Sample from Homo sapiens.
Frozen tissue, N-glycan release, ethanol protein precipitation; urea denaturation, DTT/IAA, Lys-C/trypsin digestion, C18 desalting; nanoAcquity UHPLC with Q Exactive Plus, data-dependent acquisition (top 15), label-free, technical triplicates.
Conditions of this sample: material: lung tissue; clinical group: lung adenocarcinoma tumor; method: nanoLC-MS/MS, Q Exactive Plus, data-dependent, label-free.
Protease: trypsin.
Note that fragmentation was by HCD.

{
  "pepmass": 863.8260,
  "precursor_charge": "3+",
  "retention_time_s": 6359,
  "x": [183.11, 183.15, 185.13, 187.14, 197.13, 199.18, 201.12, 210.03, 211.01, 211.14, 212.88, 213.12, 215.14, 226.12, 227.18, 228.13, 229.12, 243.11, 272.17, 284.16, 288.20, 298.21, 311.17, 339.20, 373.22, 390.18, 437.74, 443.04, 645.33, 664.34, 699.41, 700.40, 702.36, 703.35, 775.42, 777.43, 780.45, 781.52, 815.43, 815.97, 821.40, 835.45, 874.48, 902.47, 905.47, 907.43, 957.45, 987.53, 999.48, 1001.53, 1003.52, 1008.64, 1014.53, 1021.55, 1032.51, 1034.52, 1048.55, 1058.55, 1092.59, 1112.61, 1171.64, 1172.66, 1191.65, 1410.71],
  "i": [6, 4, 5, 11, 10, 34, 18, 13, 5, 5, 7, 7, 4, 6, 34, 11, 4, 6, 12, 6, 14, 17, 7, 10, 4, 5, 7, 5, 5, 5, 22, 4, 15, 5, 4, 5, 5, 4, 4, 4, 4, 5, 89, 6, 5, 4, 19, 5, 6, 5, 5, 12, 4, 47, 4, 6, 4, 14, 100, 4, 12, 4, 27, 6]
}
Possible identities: {"ILALEKLGAVFNQVAFPLQYTPR selected as M+1": "90%"}
Explained intensity: 62%
Precursor neutral mass: 2588.456 Da (M+1 peak)
Order taken from the database: L4-L7, G8-V10, F11-Q13, Q19-Y20, P22-R23
Fragment assignments: 183.15 = int PL-CO, 185.13 = int LA, 199.18 = a2, 211.14 = int PL, 227.18 = b2, 228.13 = int QV, 243.11 = int NQ, 272.17 = y2, 298.21 = b3, 339.20 = int PLQ, 373.22 = y3, 390.18 = int FNQ, 437.74 = y7 2+, 664.34 = y5, 699.41 = b13 2+, 777.43 = y6, 781.52 = b7, 874.48 = y7, 1008.64 = b10, 1021.55 = y8, 1092.59 = y9, 1172.66 = y21-H2O 2+, 1191.65 = y10